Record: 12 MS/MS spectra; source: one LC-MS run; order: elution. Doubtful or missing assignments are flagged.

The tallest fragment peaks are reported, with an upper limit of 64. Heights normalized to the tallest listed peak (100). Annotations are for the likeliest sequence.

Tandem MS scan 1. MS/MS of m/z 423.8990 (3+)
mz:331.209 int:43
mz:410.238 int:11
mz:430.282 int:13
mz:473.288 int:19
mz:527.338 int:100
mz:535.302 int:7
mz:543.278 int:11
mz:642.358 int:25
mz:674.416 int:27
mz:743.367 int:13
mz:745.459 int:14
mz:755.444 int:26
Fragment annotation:
* 331.209 = y3
* 430.282 = y4
* 527.338 = y5
* 642.358 = y6
* 755.444 = y7
* 535.302 = y10^2+
* 743.367 = b7
Candidate: AEEGKLDPVVGR, probability 99%

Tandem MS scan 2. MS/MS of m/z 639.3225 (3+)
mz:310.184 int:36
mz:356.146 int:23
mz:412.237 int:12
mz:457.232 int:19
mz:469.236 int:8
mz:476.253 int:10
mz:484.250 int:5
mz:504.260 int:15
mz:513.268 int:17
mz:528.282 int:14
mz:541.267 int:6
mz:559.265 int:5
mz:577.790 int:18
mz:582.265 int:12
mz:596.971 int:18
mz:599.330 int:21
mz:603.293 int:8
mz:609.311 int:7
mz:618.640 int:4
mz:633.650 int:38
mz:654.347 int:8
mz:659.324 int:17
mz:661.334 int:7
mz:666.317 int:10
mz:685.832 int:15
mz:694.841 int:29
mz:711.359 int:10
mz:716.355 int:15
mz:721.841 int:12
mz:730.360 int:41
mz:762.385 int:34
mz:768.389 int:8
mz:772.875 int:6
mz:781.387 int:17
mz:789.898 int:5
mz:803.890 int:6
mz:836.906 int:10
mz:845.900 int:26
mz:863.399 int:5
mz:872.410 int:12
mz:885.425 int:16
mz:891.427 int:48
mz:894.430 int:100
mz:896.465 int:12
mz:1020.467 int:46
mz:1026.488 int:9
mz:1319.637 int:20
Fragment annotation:
* 528.282 = y4
* 762.385 = y6
* 891.427 = y7
* 1020.467 = y8
* 781.387 = y12^2+
* 845.900 = y13^2+
* 894.430 = y14^2+
* 541.267 = b4
* 654.347 = b5
* 768.389 = b6
* 513.268 = b8^2+
* 577.790 = b9^2+
* 659.324 = b10^2+
* 694.841 = b11^2+
* 730.360 = b12^2+
* 803.890 = b13^2+
* 885.425 = b14^2+
* 772.875 = y12-17^2+
* 836.906 = y13-18^2+
* 504.260 = b8-18^2+
* 685.832 = b11-18^2+
* 721.841 = b12-17^2+
* 633.650 = parent-17^3+
Candidate: KPEE(+57.02)INKEEYAAFYK, probability 45% / KPEEINK(+57.02)EEYAAFYK, probability 15% / KPE(+57.02)EINKEEYAAFYK, probability 10% / anything else, probability 30%

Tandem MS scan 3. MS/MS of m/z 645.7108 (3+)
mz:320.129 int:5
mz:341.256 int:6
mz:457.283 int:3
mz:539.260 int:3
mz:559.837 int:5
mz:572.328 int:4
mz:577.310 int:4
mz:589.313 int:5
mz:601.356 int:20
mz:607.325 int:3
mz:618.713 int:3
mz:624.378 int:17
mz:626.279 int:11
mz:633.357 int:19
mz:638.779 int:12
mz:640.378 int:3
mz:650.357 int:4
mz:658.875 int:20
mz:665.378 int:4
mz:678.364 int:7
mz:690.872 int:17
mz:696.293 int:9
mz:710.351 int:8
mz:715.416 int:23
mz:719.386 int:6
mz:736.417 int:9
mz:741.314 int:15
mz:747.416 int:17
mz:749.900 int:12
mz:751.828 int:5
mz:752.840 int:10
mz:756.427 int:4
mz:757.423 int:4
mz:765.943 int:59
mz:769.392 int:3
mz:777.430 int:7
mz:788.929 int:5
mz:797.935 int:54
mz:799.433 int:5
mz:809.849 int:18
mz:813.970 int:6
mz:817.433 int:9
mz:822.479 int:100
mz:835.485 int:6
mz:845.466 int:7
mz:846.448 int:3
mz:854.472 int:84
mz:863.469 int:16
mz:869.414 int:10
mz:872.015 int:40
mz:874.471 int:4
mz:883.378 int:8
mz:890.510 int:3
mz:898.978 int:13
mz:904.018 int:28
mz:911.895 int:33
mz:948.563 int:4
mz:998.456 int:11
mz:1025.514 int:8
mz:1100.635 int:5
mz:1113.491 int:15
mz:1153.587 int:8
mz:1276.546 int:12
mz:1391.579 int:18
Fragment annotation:
* 633.357 = y11^2+
* 690.872 = y12^2+
* 747.416 = y13^2+
* 797.935 = y14^2+
* 854.472 = y15^2+
* 904.018 = y16^2+
* 341.256 = b3
* 607.325 = y5-17
* 678.364 = y6-17
* 777.430 = y7-17
* 890.510 = y8-17
* 788.929 = y14-18^2+
* 845.466 = y15-18^2+
* 872.015 = b16-18^2+
Candidate: KVITLDM(+57.02)GLLVAGTKYR, probability 40% / anything else, probability 60%

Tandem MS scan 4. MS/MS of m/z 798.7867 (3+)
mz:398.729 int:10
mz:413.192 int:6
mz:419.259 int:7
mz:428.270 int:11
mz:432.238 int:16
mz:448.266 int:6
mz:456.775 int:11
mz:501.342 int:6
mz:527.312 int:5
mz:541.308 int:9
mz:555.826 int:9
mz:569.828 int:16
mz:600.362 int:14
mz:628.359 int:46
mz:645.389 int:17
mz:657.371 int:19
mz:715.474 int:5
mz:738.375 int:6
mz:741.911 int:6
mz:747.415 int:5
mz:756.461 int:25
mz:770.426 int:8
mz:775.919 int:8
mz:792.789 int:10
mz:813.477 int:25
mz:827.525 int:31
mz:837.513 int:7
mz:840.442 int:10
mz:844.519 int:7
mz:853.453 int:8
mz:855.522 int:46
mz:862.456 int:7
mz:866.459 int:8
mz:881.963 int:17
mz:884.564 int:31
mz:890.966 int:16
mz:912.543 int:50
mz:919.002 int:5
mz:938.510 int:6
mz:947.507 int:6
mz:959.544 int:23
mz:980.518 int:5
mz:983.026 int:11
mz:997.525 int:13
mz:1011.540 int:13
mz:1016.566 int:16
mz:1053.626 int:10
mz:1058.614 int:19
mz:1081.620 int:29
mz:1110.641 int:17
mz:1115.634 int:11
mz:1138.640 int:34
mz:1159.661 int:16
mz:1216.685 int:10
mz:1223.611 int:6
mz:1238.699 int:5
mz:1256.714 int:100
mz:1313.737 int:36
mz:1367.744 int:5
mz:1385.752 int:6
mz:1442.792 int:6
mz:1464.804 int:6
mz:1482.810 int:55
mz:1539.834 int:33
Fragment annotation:
* 501.342 = y4
* 715.474 = y6
* 844.519 = y7
* 959.544 = y8
* 1058.614 = y9
* 1159.661 = y10
* 1256.714 = y11
* 1385.752 = y12
* 1482.810 = y13
* 741.911 = y13^2+
* 432.238 = b3
* 628.359 = b5
* 813.477 = b6
* 912.543 = b7
* 456.775 = b7^2+
* 1138.640 = b9
* 569.828 = b9^2+
* 775.919 = b13^2+
* 840.442 = b14^2+
* 890.966 = b15^2+
* 947.507 = b16^2+
* 1011.540 = b17^2+
* 1238.699 = y11-18
* 1367.744 = y12-18
* 1464.804 = y13-18
* 398.729 = b6-17^2+
* 448.266 = b7-17^2+
* 881.963 = b15-18^2+
* 938.510 = b16-18^2+
* 600.362 = a5
* 1110.641 = a9
* 792.789 = parent-18^3+
Candidate: RFQPVK(+57.02)VPEPTVDETIQILK, probability 75% / anything else, probability 25%

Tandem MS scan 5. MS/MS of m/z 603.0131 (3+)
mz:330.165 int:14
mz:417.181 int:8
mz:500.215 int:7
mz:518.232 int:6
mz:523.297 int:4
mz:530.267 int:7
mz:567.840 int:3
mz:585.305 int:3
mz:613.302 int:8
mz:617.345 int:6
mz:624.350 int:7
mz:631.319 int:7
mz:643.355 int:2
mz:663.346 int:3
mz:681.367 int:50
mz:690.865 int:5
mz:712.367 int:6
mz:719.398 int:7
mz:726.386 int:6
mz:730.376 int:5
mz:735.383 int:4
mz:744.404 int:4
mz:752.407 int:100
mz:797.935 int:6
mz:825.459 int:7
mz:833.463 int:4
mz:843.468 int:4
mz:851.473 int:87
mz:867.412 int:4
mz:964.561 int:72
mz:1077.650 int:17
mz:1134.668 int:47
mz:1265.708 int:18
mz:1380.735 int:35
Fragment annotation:
* 523.297 = y3
* 624.350 = y4
* 681.367 = y5
* 752.407 = y6
* 851.473 = y7
* 964.561 = y8
* 1077.650 = y9
* 1134.668 = y10
* 567.840 = y10^2+
* 1265.708 = y11
* 1380.735 = y12
* 690.865 = y12^2+
* 797.935 = y14^2+
* 730.376 = b7
* 843.468 = b8
* 663.346 = y5-18
* 735.383 = y6-17
* 833.463 = y7-18
* 712.367 = b7-18
* 825.459 = b8-18
* 330.165 = int TLD
* 417.181 = int LDMG
Candidate: VITLDMGLLVAGTK(+57.02)YR, probability 70% / anything else, probability 30%

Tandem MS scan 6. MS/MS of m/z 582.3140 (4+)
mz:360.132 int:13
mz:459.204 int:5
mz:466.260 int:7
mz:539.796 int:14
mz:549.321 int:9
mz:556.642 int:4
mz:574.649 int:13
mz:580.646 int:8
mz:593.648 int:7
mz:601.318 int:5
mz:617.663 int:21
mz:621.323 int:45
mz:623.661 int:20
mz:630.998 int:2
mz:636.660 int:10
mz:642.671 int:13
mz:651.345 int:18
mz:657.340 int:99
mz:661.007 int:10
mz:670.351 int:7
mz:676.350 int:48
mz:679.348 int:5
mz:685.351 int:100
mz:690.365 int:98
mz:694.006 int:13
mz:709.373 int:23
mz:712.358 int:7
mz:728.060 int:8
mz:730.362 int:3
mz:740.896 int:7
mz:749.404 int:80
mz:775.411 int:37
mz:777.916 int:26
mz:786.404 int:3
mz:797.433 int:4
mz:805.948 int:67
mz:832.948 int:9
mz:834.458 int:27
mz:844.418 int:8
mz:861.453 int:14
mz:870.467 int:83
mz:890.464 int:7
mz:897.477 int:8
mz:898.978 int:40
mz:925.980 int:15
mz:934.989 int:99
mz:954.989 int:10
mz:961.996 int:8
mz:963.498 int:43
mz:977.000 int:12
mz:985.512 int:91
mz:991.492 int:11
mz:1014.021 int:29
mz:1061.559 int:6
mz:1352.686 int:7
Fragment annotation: no ion series assigned
Candidate: no peptide assigned

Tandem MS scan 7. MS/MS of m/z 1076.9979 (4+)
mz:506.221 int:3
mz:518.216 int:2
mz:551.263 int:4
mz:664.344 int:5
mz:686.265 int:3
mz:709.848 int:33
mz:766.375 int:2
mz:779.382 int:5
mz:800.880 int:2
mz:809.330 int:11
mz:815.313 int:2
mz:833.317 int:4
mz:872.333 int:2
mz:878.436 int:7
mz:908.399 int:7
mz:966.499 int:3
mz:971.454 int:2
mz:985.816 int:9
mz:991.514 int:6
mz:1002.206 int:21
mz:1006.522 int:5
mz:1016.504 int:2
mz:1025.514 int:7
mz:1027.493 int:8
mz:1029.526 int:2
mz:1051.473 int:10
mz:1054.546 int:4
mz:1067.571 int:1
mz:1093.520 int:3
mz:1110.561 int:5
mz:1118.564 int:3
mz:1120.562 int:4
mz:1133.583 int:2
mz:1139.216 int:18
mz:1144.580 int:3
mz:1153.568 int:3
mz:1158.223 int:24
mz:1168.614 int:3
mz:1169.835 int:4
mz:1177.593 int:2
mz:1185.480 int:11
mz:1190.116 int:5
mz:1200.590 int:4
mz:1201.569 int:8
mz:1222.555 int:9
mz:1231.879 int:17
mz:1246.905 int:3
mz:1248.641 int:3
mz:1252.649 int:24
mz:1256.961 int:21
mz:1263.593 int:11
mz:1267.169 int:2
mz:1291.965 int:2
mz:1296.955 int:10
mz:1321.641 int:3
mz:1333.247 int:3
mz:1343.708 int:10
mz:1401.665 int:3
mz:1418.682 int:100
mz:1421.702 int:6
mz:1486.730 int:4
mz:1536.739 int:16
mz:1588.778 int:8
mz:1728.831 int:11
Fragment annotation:
* 506.221 = y4
* 809.330 = y7
* 908.399 = y8
* 1093.520 = y9
* 1222.555 = y10
* 1321.641 = y11
* 1418.682 = y12
* 709.848 = y12^2+
* 766.375 = y13^2+
* 1588.778 = y14
* 1421.702 = y25^2+
* 1536.739 = y27^2+
* 1139.216 = y30^3+
* 1158.223 = y31^3+
* 1296.955 = y35^3+
* 518.216 = b5
* 833.317 = b8
* 1401.665 = y12-17
* 1016.504 = y18-18^2+
* 686.265 = b7-18
* 815.313 = b8-18
* 872.333 = b9-18
Candidate: AESETGEEGPM(+15.99)VTESDIQHIVSSWTGIPVEK(+57.02)VSTDESDR, probability 40% / anything else, probability 60%

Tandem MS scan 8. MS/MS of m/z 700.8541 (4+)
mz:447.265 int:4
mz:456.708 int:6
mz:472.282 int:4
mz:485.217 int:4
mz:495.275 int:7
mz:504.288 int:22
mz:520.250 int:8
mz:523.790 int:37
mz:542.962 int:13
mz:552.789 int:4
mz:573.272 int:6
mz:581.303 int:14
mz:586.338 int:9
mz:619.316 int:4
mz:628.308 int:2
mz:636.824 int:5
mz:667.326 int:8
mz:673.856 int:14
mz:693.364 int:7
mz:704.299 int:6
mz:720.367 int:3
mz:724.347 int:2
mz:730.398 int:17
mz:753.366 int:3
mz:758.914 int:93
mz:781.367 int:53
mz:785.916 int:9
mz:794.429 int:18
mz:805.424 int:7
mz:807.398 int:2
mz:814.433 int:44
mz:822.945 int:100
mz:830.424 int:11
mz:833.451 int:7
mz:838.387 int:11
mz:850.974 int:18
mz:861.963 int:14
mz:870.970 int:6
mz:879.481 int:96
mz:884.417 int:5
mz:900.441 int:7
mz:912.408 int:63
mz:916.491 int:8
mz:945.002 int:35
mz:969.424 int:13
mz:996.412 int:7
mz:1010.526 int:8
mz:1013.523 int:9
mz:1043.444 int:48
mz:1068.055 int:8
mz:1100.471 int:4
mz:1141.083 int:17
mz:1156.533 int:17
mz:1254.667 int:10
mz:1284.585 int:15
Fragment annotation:
* 504.288 = y4
* 619.316 = y5
* 720.367 = y6
* 833.451 = y7
* 495.275 = y8^2+
* 523.790 = y9^2+
* 581.303 = y10^2+
* 758.914 = y13^2+
* 822.945 = y14^2+
* 879.481 = y15^2+
* 945.002 = y16^2+
* 1010.526 = y17^2+
* 1141.083 = y19^2+
* 520.250 = b5
* 667.326 = b6
* 781.367 = b7
* 912.408 = b8
* 456.708 = b8^2+
* 1043.444 = b9
* 1156.533 = b10
* 1284.585 = b11
* 636.824 = y11-18^2+
* 693.364 = y12-18^2+
* 814.433 = y14-17^2+
* 870.970 = y15-17^2+
* 753.366 = a7
* 884.417 = a8
* 573.272 = int PDVFN
Candidate: AHPDVFNMMLQILEDGRLTDSK(+57.02)GR, probability 65% / AHPDVFNMMLQILEDGRLTD(+57.02)SKGR, probability 5% / anything else, probability 30%

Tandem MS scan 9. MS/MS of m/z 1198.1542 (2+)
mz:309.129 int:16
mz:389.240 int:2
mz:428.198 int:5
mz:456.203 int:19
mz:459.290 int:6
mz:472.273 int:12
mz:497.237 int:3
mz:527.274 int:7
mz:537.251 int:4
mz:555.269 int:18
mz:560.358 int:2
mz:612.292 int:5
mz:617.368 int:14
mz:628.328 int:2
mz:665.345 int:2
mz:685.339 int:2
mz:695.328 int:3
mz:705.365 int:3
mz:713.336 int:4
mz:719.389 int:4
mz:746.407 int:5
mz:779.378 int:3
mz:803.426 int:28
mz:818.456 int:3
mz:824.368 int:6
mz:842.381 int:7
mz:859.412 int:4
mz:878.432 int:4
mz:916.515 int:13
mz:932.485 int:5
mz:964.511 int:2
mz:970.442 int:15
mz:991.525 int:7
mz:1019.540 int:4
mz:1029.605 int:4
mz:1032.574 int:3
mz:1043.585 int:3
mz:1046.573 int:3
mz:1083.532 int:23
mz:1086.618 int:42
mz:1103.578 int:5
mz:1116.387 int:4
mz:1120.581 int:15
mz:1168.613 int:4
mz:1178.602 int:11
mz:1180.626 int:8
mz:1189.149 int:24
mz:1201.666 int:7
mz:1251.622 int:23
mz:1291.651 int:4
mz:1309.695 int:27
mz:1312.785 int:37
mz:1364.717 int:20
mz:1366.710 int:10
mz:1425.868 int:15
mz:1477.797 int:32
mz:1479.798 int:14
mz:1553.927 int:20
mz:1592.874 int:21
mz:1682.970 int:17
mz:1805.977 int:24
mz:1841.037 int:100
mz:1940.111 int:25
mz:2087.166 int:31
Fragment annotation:
* 459.290 = y5
* 617.368 = y7
* 746.407 = y8
* 803.426 = y9
* 916.515 = y10
* 1029.605 = y11
* 1086.618 = y12
* 1312.785 = y14
* 1425.868 = y15
* 1553.927 = y16
* 1682.970 = y17
* 1841.037 = y19
* 1940.111 = y20
* 2087.166 = y21
* 309.129 = b3
* 456.203 = b4
* 555.269 = b5
* 612.292 = b6
* 713.336 = b7
* 842.381 = b8
* 970.442 = b9
* 1083.532 = b10
* 1309.695 = b12
* 1366.710 = b13
* 1479.798 = b14
* 1592.874 = b15
* 537.251 = b5-18
* 695.328 = b7-18
* 824.368 = b8-18
* 1178.602 = b11-18
* 527.274 = a5
* 685.339 = a7
* 1189.149 = parent-18^2+
Candidate: GHNFVGTEQILLGLIGEGTGIAAK, probability 99%

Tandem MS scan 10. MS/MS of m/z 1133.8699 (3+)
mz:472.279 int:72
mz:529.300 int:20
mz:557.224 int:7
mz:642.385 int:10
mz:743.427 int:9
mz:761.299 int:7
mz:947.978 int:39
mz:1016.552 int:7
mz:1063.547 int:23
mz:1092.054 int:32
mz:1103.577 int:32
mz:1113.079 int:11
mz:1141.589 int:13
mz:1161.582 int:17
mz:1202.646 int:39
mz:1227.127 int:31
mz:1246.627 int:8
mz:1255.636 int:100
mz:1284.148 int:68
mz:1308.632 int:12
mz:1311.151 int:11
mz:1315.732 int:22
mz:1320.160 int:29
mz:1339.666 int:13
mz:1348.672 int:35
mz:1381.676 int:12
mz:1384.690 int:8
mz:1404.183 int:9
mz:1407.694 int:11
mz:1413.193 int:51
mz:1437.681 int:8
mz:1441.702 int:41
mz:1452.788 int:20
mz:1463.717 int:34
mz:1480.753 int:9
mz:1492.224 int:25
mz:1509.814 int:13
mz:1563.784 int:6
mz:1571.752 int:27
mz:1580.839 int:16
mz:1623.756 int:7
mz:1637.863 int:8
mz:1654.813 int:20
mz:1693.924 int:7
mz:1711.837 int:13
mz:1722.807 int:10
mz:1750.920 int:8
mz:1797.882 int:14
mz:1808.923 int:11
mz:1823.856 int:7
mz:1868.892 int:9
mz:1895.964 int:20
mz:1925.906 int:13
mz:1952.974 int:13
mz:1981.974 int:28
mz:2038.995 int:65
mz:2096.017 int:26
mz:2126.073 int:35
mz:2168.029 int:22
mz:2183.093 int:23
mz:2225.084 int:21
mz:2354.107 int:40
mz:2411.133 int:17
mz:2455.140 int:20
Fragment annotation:
* 472.279 = y4
* 642.385 = y6
* 743.427 = y7
* 1016.552 = y9
* 1103.577 = y10
* 1202.646 = y11
* 1315.732 = y12
* 1452.788 = y13
* 1580.839 = y14
* 1693.924 = y15
* 2126.073 = y19
* 1063.547 = y19^2+
* 1113.079 = y20^2+
* 1227.127 = y22^2+
* 1255.636 = y23^2+
* 1320.160 = y24^2+
* 1384.690 = y25^2+
* 1413.193 = y26^2+
* 1463.717 = y27^2+
* 1571.752 = y29^2+
* 761.299 = b7
* 1246.627 = y23-18^2+
* 1311.151 = y24-18^2+
* 1404.183 = y26-18^2+
* 557.224 = b5-18
Candidate: AE(+57.02)SETGEEGPMVTESDIQHIVSSWTGIPVEK, probability 45% / (+57.02)-AESETGEEGPMVTESDIQHIVSSWTGIPVEK, probability 10% / AESE(+57.02)TGEEGPMVTESDIQHIVSSWTGIPVEK, probability 5% / AESETGE(+57.02)EGPMVTESDIQHIVSSWTGIPVEK, probability 5% / anything else, probability 35%

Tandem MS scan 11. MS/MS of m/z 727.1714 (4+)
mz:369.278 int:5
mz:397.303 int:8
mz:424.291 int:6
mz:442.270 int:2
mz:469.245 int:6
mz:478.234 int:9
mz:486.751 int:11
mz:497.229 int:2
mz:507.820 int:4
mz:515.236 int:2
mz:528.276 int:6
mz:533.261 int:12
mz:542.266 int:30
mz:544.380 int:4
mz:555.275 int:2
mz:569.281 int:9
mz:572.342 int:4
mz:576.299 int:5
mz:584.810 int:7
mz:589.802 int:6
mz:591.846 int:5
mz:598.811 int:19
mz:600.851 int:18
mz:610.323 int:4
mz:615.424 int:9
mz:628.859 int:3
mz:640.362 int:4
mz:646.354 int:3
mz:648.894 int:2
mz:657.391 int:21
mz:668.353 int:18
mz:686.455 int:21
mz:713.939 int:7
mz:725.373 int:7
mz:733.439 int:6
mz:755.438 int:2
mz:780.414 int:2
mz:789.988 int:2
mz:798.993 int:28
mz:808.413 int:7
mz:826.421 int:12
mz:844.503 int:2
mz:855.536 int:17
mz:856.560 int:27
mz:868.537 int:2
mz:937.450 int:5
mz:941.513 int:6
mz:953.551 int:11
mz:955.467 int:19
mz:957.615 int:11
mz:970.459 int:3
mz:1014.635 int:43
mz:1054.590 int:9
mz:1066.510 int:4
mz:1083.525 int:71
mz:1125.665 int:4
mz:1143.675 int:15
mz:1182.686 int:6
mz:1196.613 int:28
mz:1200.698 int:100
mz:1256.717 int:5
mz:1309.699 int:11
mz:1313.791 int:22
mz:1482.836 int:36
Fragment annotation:
* 544.380 = y4
* 615.424 = y5
* 686.455 = y6
* 856.560 = y8
* 957.615 = y9
* 1014.635 = y10
* 507.820 = y10^2+
* 1143.675 = y11
* 572.342 = y11^2+
* 1200.698 = y12
* 600.851 = y12^2+
* 1313.791 = y13
* 657.391 = y13^2+
* 713.939 = y14^2+
* 798.993 = y16^2+
* 855.536 = y17^2+
* 569.281 = b5
* 668.353 = b6
* 725.373 = b7
* 826.421 = b8
* 955.467 = b9
* 478.234 = b9^2+
* 1083.525 = b10
* 542.266 = b10^2+
* 1196.613 = b11
* 598.811 = b11^2+
* 1309.699 = b12
* 1125.665 = y11-18
* 1182.686 = y12-18
* 591.846 = y12-18^2+
* 733.439 = y15-18^2+
* 789.988 = y16-18^2+
* 808.413 = b8-18
* 937.450 = b9-18
* 1066.510 = b10-17
* 533.261 = b10-18^2+
* 589.802 = b11-18^2+
* 646.354 = b12-18^2+
* 640.362 = a6
Candidate: LGHNFVGTEQILLGLIGEGTGIAAK(+57.02)VLK, probability 65% / LGHNFVGTEQILLGLIGEGTGIAAKVLK(+57.02), probability 5% / anything else, probability 30%

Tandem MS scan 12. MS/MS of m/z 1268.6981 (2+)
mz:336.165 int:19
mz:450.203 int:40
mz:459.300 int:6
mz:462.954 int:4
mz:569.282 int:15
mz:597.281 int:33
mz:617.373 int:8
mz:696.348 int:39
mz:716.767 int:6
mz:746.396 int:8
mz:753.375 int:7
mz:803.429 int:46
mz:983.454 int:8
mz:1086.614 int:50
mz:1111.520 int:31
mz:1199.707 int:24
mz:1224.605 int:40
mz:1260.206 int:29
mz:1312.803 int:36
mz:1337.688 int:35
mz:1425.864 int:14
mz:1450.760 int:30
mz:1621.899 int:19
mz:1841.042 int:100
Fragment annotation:
* 459.300 = y5
* 617.373 = y7
* 746.396 = y8
* 803.429 = y9
* 1086.614 = y12
* 1199.707 = y13
* 1312.803 = y14
* 1425.864 = y15
* 1841.042 = y19
* 336.165 = b3
* 450.203 = b4
* 597.281 = b5
* 696.348 = b6
* 753.375 = b7
* 983.454 = b9
* 1111.520 = b10
* 1224.605 = b11
* 1337.688 = b12
* 1450.760 = b13
* 569.282 = a5
Candidate: (+27.99)-LGHNFVGTEQILLGLIGEGTGIAAK, probability 90%

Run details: Organism: Arabidopsis thaliana. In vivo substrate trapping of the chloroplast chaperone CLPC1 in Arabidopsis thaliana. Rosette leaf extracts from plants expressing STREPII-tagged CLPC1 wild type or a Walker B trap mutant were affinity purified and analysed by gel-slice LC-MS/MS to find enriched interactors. Recorded for this sample: material: rosette leaf, StrepTactin affinity eluate. Proteins were proteolysed with trypsin. Mass spectrometer used: Q Exactive.